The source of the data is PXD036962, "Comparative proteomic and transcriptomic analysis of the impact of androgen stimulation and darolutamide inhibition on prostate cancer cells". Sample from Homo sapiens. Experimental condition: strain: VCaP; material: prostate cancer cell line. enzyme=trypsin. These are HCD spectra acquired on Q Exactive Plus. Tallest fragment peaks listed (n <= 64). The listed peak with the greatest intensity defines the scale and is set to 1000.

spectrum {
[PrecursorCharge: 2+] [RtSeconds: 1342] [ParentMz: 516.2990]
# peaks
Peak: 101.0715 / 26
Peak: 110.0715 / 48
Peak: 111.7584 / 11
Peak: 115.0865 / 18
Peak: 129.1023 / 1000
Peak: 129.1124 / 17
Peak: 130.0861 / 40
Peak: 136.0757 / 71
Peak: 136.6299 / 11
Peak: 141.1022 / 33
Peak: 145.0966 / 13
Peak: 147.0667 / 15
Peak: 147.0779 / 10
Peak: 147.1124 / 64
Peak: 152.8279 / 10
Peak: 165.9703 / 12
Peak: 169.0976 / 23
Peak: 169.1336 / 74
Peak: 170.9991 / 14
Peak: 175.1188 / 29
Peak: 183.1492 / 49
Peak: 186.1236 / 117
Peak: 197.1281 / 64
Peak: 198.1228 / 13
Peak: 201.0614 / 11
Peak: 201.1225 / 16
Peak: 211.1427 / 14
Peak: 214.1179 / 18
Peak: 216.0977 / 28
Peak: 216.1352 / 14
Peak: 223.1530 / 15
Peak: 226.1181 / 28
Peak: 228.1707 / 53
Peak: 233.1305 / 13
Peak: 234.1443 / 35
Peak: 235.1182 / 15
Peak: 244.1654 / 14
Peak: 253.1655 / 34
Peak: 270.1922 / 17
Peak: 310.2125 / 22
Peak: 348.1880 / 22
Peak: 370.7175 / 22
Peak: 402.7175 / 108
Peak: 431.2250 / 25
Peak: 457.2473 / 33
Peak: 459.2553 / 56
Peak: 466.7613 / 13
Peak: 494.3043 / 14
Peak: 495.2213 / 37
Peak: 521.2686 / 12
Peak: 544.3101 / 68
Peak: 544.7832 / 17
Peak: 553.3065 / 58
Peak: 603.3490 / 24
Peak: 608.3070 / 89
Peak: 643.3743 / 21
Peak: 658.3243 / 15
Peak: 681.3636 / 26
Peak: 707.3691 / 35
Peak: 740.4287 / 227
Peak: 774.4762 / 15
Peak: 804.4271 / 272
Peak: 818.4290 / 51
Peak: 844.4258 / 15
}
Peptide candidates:
- VKPVLM(ox)NSK (confidence 0.99)
Formula: C45H82N12O13S | Explained intensity: 65% | Backbone bonds with an ion: 8 of 8 | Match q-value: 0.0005 | Source protein: Epidermal growth factor receptor substrate 15-like 1 (EPS15L1, Q9UBC2) | Precursor neutral mass: 1030.583 Da | Order taken from the database: none
Assignments: 147.11 -> y1+ +K, 234.14 -> y2+ +S, 348.19 -> y3+ +N, 495.22 -> y4+ +M(ox), 608.31 -> y5+ +L, 707.37 -> y6+ +V, 804.43 -> y7+ +P, 402.72 -> y7++, 466.76 -> y8++ +K, 228.17 -> b2+ +VK, 129.10 -> y1-H2O+, 130.09 -> y1-NH3+, 216.14 -> y2-H2O+, 431.23 -> y4-CH4SO+, 544.31 -> y5-CH4SO+, 643.37 -> y6-CH4SO+, 740.43 -> y7-CH4SO+, 370.72 -> y7-CH4SO++, 211.14 -> b2-NH3+, 310.21 -> internal PVL, 457.25 -> internal PVLM(ox), 658.32 -> internal PVLM(ox)NS